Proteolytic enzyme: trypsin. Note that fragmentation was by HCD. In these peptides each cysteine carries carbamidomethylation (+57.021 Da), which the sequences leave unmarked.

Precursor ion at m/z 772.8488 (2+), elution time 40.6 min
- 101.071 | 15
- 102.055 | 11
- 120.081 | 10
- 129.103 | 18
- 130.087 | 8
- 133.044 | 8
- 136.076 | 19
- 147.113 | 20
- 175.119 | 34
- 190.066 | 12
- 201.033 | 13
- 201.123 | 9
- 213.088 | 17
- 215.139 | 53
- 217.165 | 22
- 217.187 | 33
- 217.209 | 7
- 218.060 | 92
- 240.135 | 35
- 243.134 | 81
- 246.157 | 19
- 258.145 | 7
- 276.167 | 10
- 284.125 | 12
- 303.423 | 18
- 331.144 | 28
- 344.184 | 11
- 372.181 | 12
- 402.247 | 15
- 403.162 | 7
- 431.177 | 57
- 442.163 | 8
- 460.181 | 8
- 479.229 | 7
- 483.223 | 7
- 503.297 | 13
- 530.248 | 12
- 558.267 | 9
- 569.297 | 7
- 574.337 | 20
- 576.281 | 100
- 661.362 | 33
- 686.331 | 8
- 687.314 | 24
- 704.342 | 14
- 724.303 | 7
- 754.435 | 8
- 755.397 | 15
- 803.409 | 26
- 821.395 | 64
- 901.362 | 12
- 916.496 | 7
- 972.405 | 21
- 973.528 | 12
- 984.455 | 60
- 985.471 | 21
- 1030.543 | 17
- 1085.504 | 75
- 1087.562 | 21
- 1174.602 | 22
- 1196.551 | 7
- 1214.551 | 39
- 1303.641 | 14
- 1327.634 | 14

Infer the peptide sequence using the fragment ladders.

In neutral form, the 2+ precursor at m/z 772.8488 has a mass of 1543.683 Da.

The y series is read from the C-terminus and starts from water plus a proton (19.018):
y1 175.119: +156.101 = R
y2 246.157: +71.038 = A
y(n) 402.247: +156.090 = a gap that fits R, or G + V (order open)
y(n) 503.297: +101.050 = T
y(n) 574.337: +71.040 = A
y(n) 661.362: +87.025 = S
y(n) 821.395: +160.033 = C(+57.02)
y(n) 984.455: +163.060 = Y
y(n) 1085.504: +101.049 = T
y(n) 1214.551: +129.047 = E
y(n) 1327.634: +113.083 = L/I
Remainder from the last y ion to MH+: 217.06 = a gap that fits C(+57.02) + G (order open)

The b ladder begins at 1.007 (a proton) and is read from the N-terminus:
b2 218.060: +217.053 = a gap that fits C(+57.02) + G (order open)
b3 331.144: +113.084 = L/I
b(n) 724.303: +393.159 = residues left unassigned

Partial sequence: <217.053>LETYCSAT<156.090>AR. Read L as L or I.

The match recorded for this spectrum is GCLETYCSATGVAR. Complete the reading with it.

The gap of 217.053 is GC(cam), calculated 217.052.
The gap of 156.090 is GV, calculated 156.090.
Peptide mass: 1543.676 Da (calculated).

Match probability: 0.99
Identified fragments: [(175.119, "y1"), (246.157, "y2"), (402.247, "y4"), (503.297, "y5"), (574.337, "y6"), (661.362, "y7"), (821.395, "y8"), (984.455, "y9"), (1085.504, "y10"), (1214.551, "y11"), (1327.634, "y12"), (218.060, "b2"), (331.144, "b3"), (724.303, "b6"), (190.066, "a2"), (240.135, "internal-TGV-H2O"), (258.145, "internal-TGV"), (344.184, "internal-LET"), (102.055, "imm E"), (133.044, "imm C(cam)"), (136.076, "imm Y")]
Probable second peptide in the scan: LEESGGGLVQPGGSMK (2+, m/z 773.38): y1 147.113, b2 243.134, y5 479.229, y6 576.281, y7 704.342, y8 803.409, y9 916.496, y11 1030.543, y12 1087.562, y14 1303.641